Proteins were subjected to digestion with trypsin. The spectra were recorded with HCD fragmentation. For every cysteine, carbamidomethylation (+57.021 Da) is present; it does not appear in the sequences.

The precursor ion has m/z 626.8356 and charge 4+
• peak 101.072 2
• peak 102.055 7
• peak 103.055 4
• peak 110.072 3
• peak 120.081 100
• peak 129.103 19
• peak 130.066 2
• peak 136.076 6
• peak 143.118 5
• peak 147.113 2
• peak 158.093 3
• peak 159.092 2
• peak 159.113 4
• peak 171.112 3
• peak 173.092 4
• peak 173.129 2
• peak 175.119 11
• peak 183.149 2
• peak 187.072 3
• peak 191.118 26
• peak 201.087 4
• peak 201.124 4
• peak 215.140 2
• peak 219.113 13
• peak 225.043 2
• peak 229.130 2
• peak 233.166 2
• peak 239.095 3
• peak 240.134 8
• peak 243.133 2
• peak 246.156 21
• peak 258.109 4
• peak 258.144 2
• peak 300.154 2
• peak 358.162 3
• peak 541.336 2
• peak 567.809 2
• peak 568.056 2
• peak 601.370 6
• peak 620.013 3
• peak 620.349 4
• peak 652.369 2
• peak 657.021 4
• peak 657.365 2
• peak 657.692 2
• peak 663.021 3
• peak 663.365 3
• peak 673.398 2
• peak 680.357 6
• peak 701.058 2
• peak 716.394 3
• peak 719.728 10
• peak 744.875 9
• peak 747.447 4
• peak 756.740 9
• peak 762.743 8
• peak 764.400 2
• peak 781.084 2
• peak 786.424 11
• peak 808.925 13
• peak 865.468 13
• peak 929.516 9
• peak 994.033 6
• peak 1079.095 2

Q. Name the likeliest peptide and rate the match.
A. FAEGLEKLKECVLRDDLLEAR, probability 99%

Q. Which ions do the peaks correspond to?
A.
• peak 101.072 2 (?)
• peak 102.055 7 (Imm-E)
• peak 103.055 4 (?)
• peak 110.072 3 (?)
• peak 120.081 100 (Imm-F)
• peak 129.103 19 (?)
• peak 130.066 2 (?)
• peak 136.076 6 (?)
• peak 143.118 5 (int(GL-CO))
• peak 147.113 2 (?)
• peak 158.093 3 (y1-NH3)
• peak 159.092 2 (?)
• peak 159.113 4 (?)
• peak 171.112 3 (int(GL))
• peak 173.092 4 (int(AE-CO))
• peak 173.129 2 (?)
• peak 175.119 11 (y1)
• peak 183.149 2 (?)
• peak 187.072 3 (int(EG))
• peak 191.118 26 (a2)
• peak 201.087 4 (int(AE))
• peak 201.124 4 (?)
• peak 215.140 2 (int(LE-CO))
• peak 219.113 13 (b2)
• peak 225.043 2 (?)
• peak 229.130 2 (y2-NH3)
• peak 233.166 2 (?)
• peak 239.095 3 (?)
• peak 240.134 8 (int(EK-H2O))
• peak 243.133 2 (int(LE))
• peak 246.156 21 (y2)
• peak 258.109 4 (int(AEG))
• peak 258.144 2 (int(EK))
• peak 300.154 2 (int(EGL))
• peak 358.162 3 (?)
• peak 541.336 2 (?)
• peak 567.809 2 (?)
• peak 568.056 2 (?)
• peak 601.370 6 (y5)
• peak 620.013 3 (y15³⁺)
• peak 620.349 4 (y15³⁺ M+1)
• peak 652.369 2 (?)
• peak 657.021 4 (?)
• peak 657.365 2 (?)
• peak 657.692 2 (?)
• peak 663.021 3 (y16³⁺)
• peak 663.365 3 (?)
• peak 673.398 2 (?)
• peak 680.357 6 (y11²⁺)
• peak 701.058 2 (?)
• peak 716.394 3 (y6)
• peak 719.728 10 (y18³⁺)
• peak 744.875 9 (y12²⁺)
• peak 747.447 4 (?)
• peak 756.740 9 (?)
• peak 762.743 8 (y19³⁺)
• peak 764.400 2 (?)
• peak 781.084 2 (?)
• peak 786.424 11 (y20³⁺)
• peak 808.925 13 (y13²⁺)
• peak 865.468 13 (y14²⁺)
• peak 929.516 9 (y15²⁺)
• peak 994.033 6 (y16²⁺)
• peak 1079.095 2 (y18²⁺)

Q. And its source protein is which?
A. Rho GTPase-activating protein 45 (ARHGAP45, Q92619), residues 126 to 146.

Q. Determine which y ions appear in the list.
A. y1, y2, y5, y6, y11, y12, y13, y14, y15, y16, y18, y19 and y20.